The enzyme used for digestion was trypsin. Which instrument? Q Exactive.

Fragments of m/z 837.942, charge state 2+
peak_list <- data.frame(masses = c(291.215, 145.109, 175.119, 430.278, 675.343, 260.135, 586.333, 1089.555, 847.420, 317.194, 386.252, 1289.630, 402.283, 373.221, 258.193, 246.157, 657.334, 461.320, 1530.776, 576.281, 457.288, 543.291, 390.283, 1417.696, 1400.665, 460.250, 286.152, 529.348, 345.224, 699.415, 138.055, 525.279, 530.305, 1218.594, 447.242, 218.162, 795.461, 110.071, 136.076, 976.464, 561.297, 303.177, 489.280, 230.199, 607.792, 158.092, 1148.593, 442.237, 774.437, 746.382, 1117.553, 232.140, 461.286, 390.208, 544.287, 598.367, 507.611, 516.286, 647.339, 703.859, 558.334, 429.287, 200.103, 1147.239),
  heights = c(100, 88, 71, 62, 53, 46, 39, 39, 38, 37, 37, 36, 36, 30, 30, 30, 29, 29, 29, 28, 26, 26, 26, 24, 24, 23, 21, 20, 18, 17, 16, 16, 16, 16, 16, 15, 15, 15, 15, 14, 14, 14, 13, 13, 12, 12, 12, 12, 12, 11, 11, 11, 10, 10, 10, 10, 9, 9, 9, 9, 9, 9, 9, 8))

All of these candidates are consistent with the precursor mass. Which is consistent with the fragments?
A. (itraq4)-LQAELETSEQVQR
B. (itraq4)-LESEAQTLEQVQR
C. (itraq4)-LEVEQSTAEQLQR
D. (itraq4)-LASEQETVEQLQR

Option A.

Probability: 0.99
Matched peaks: 145.11 (whole tag); 175.12 (y_1); 586.33 (b_4); 1089.56 (y_9); 847.42 (y_7); 386.25 (b_2); 1289.63 (y_11); 258.19 (b_1); 457.29 (b_3); 1417.70 (y_12); 1400.67 (y_12-NH3); 286.15 (y_2-NH3); 699.42 (b_5); 530.31 (y_4); 1218.59 (y_10); 976.46 (y_8); 303.18 (y_2); 230.20 (a_1); 158.09 (y_1-NH3); 746.38 (y_6); 558.33 (a_4)